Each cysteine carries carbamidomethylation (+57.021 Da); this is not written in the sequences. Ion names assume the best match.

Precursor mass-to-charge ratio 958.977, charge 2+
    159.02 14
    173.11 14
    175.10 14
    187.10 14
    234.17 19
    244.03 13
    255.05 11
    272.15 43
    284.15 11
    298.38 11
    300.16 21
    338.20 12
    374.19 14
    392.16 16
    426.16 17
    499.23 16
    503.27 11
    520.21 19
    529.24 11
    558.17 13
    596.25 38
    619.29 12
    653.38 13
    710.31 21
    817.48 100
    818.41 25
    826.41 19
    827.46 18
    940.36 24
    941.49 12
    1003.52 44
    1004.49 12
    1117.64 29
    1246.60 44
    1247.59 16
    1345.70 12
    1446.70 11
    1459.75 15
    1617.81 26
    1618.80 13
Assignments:
234.17 → y2 +SK
392.16 → y4 +GT
520.21 → y5 +Q
619.29 → y6 +V
817.48 → y8 +PT
1003.52 → y9 +W
1117.64 → y10 +N
1246.60 → y11 +E
1345.70 → y12 +V
1459.75 → y13 +N
1617.81 → y15 +GT
300.16 → b2 +IW
374.19 → y4-H2O
503.27 → y5-NH3
653.38 → b6-H2O
272.15 → a2
159.02 → imm(W)
818.41 → y8 iso1
1004.49 → y9 iso1
1247.59 → y11 iso1
1618.80 → y15 iso1
Match: IWGTNVENWPTVQGTSK - 99%
Mods: none
Formula: C86H129N23O27
Monoisotopic mass: 1915.9428 Da
Share of listed intensity explained: 63%
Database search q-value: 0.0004
Protein match: LIM domain only protein 7 (LMO7, Q8WWI1)
Residues: 362-378
Neutral mass: 1915.939 Da
Order not shown by the fragments: I1-W2, G3-T4, P10-T11, G14-T15, S16-K17

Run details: Biological source: Homo sapiens. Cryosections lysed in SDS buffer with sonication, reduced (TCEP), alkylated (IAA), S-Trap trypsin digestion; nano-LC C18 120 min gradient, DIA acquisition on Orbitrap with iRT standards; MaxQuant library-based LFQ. The sample: material: skeletal muscle biopsy; clinical group: healthy (no neuromuscular disorder); extract: whole tissue protein lysate, tryptic digest. Digestion of the proteins employed trypsin. The mass spectrometer used was Orbitrap Fusion Lumos, with HCD as the fragmentation method. Fragment tolerance: 0.5 m/z.